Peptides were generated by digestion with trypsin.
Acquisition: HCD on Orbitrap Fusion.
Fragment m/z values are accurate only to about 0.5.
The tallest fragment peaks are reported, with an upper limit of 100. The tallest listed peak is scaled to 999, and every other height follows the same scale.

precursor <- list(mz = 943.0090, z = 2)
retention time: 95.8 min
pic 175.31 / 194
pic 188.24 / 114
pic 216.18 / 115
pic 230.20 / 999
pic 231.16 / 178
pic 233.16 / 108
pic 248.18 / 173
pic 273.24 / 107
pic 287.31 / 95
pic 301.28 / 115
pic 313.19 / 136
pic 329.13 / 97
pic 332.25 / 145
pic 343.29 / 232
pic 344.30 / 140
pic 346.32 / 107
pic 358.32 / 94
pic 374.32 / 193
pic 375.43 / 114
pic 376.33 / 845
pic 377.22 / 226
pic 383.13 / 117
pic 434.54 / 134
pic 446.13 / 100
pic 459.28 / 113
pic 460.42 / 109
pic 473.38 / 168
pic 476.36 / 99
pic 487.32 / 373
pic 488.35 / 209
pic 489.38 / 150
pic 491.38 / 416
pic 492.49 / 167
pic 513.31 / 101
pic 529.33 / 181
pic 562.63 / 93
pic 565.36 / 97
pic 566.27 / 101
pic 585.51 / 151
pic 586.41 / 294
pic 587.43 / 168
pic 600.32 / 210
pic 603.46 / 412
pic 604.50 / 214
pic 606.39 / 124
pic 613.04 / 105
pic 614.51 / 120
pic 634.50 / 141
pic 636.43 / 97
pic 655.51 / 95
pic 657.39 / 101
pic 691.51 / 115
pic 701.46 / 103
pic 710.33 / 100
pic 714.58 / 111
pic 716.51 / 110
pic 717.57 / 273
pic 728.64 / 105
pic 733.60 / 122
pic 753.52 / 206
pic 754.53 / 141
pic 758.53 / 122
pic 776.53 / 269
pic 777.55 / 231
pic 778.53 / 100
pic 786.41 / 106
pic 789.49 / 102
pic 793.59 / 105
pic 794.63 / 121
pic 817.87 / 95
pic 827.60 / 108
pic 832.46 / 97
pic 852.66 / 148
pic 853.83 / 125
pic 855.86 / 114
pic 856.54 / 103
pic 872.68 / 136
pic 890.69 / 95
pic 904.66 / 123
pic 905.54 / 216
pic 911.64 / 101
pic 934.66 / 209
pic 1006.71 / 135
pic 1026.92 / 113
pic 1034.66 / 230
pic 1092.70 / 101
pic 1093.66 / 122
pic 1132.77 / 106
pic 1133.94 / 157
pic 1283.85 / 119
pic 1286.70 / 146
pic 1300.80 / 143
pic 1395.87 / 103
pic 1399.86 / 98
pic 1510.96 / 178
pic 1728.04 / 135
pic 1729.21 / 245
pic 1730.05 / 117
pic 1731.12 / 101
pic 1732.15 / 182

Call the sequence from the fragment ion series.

Charge 2+ and m/z 943.0090 put the neutral mass of the precursor at 1884.003 Da.

For the y series, read from the C-terminus and start from water plus a proton (19.018):
y1 376.33: +357.31 = K(+229.16)
y2 491.38: +115.05 = D
y3 606.39: +115.01 = D
y4 753.52: +147.13 = F
y5 852.66: +99.14 = V
From the end of the y ladder to the whole peptide (MH+): 1032.35 = an open gap

b series read N-terminus first; origin at a proton (1.007):
b1 287.31: +286.30 = G with the terminal +229.16
b2 374.32: +87.01 = S
b3 487.32: +113.00 = L/I
b4 586.41: +99.09 = V
b(n) 776.53: +190.12 = an open gap
b(n) 904.66: +128.13 = Q
b(n) 1132.77: +228.11 = perhaps D + L/I, or E + V, or M + P, or N + N (order unknown)

Joining the ladders at b 904.66 and y 852.66: 128.70 = E

These steps get as far as (tmt)-GSLV(190.12 Da)QEVFDDK(tmt), leaving the gaps open. Any L could be I.

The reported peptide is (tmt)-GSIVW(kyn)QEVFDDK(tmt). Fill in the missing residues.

W(kyn) weighs 190.074, for the gap of 190.12.
The peptide's calculated mass is 1884.003 Da.

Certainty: 0.90
Matched peaks:
376.33: y1
491.38: y2
487.32: b3
586.41: b4
776.53: b5
377.22: y1 M+1
753.52: y4
374.32: b2
473.38: y2-H2O
492.49: y2 M+1
852.66: y5
606.39: y3
904.66: b6
758.53: b5-H2O
346.32: a2
1132.77: b8
287.31: b1
358.32: y1-H2O